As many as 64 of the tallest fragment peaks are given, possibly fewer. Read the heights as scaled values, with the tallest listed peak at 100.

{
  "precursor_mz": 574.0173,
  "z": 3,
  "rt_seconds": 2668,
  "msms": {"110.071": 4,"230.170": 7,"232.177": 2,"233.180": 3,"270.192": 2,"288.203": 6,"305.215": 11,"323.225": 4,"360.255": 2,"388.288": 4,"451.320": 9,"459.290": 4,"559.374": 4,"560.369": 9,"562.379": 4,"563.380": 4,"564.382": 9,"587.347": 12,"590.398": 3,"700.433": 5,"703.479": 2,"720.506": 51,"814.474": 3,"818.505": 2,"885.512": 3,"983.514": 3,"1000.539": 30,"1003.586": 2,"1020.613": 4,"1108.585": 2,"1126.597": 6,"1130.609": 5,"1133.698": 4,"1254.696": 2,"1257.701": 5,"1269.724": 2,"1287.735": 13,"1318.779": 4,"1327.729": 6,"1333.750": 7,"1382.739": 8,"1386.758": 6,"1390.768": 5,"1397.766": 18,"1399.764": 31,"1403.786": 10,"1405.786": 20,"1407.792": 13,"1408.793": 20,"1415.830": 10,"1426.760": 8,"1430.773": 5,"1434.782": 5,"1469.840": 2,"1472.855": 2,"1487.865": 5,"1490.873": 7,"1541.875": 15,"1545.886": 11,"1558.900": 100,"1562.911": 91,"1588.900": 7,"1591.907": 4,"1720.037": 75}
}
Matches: {"[+304.2071]-PGQLNADLRK[+304.2071]": "99%"}
Mods: a TMTpro tag on the N-terminus and a TMTpro tag on K10; Theoretical neutral mass: 1719.0288 Da; Precursor error: +0.7 ppm; Intensity explained: 31%; Bond coverage: 8 of 9; Observed mass: 1719.030 Da; Order not shown by the fragments: L8-R9
Fragment annotation: 451.320 = y1, 720.506 = y3, 1020.613 = y6, 1133.698 = y7, 1318.779 = y9, 459.290 = b2, 587.347 = b3, 700.433 = b4, 814.474 = b5, 885.512 = b6, 1000.539 = b7, 1269.724 = b9, 590.398 = y2-NH3, 703.479 = y3-NH3, 818.505 = y4-NH3, 1003.586 = y6-NH3, 983.514 = b7-NH3, 1720.037 = prec, 305.215 = whole tag

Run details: Taxonomy: Rattus norvegicus. Sample conditions: material: hippocampus; time: aged (70 weeks old at start); tmt mix: ethanol gavage and water gavage rats; fraction: 9. Digestion of the proteins employed trypsin. Analysis was carried out on Q Exactive HF.